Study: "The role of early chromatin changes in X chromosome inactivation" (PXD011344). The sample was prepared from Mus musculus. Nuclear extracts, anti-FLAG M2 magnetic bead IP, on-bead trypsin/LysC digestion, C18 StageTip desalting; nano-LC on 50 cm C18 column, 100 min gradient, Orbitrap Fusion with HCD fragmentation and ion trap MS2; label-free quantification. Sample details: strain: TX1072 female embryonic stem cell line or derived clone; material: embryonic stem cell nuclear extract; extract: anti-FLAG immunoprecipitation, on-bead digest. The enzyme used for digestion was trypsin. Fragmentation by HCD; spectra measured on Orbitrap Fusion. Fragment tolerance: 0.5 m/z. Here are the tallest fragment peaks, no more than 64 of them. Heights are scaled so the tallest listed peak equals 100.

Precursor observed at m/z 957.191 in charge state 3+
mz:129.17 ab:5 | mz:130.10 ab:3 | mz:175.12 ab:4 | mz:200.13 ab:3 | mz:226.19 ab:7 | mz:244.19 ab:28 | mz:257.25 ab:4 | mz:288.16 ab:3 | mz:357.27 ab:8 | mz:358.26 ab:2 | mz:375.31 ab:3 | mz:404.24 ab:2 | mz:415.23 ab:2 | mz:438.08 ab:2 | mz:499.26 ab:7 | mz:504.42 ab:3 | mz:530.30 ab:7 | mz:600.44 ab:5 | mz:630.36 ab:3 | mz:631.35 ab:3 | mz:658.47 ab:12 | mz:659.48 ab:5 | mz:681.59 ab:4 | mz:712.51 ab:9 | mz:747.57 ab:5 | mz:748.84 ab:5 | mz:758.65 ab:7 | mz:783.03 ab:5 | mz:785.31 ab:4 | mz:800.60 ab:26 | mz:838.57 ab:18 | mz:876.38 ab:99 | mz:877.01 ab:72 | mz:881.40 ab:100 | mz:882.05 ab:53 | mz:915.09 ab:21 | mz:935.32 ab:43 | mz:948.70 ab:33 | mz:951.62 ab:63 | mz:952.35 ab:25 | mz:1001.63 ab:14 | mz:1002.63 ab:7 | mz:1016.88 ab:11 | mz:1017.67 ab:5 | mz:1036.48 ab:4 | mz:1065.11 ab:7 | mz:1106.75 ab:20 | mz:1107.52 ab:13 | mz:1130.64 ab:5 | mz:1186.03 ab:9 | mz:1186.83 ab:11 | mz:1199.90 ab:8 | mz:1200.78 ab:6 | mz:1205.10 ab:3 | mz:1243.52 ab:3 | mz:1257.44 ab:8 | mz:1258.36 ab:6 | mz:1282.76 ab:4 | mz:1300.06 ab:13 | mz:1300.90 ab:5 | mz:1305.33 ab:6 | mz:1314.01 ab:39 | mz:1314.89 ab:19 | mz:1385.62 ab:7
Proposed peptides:
1) IDNRPLEKPYIREEDKSKPGFLPK [90%]
Modified residues: none; Molecular formula: C130H209N35O38; Intensity explained: 57%; Cleavages seen: 10 of 23; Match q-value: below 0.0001; Organism: Mus musculus; Precursor neutral mass: 2868.551 Da
Annotated peaks:
mz:129.17 ab:5 = y1-H2O | mz:130.10 ab:3 = unknown | mz:175.12 ab:4 = unknown | mz:200.13 ab:3 = unknown | mz:226.19 ab:7 = y2-H2O | mz:244.19 ab:28 = y2 | mz:257.25 ab:4 = unknown | mz:288.16 ab:3 = unknown | mz:357.27 ab:8 = y3 | mz:358.26 ab:2 = y3 13C | mz:375.31 ab:3 = unknown | mz:404.24 ab:2 = unknown | mz:415.23 ab:2 = unknown | mz:438.08 ab:2 = unknown | mz:499.26 ab:7 = b4 | mz:504.42 ab:3 = y4 | mz:530.30 ab:7 = unknown | mz:600.44 ab:5 = unknown | mz:630.36 ab:3 = unknown | mz:631.35 ab:3 = unknown | mz:658.47 ab:12 = y6 | mz:659.48 ab:5 = y6 13C | mz:681.59 ab:4 = unknown | mz:712.51 ab:9 = unknown | mz:747.57 ab:5 = unknown | mz:748.84 ab:5 = unknown | mz:758.65 ab:7 = unknown | mz:783.03 ab:5 = unknown | mz:785.31 ab:4 = unknown | mz:800.60 ab:26 = unknown | mz:838.57 ab:18 = b7 or b21^3 | mz:876.38 ab:99 = b22^3 | mz:877.01 ab:72 = b14^2 | mz:881.40 ab:100 = y22^3 | mz:882.05 ab:53 = unknown | mz:915.09 ab:21 = unknown | mz:935.32 ab:43 = b15^2 | mz:948.70 ab:33 = unknown | mz:951.62 ab:63 = unknown | mz:952.35 ab:25 = y16^2 | mz:1001.63 ab:14 = y9 | mz:1002.63 ab:7 = y9 13C | mz:1016.88 ab:11 = y17^2 | mz:1017.67 ab:5 = unknown | mz:1036.48 ab:4 = unknown | mz:1065.11 ab:7 = unknown | mz:1106.75 ab:20 = b18^2 | mz:1107.52 ab:13 = unknown | mz:1130.64 ab:5 = unknown | mz:1186.03 ab:9 = y20^2 | mz:1186.83 ab:11 = unknown | mz:1199.90 ab:8 = unknown | mz:1200.78 ab:6 = unknown | mz:1205.10 ab:3 = unknown | mz:1243.52 ab:3 = unknown | mz:1257.44 ab:8 = b21^2 | mz:1258.36 ab:6 = unknown | mz:1282.76 ab:4 = unknown | mz:1300.06 ab:13 = unknown | mz:1300.90 ab:5 = unknown | mz:1305.33 ab:6 = unknown | mz:1314.01 ab:39 = b22^2 | mz:1314.89 ab:19 = unknown | mz:1385.62 ab:7 = unknown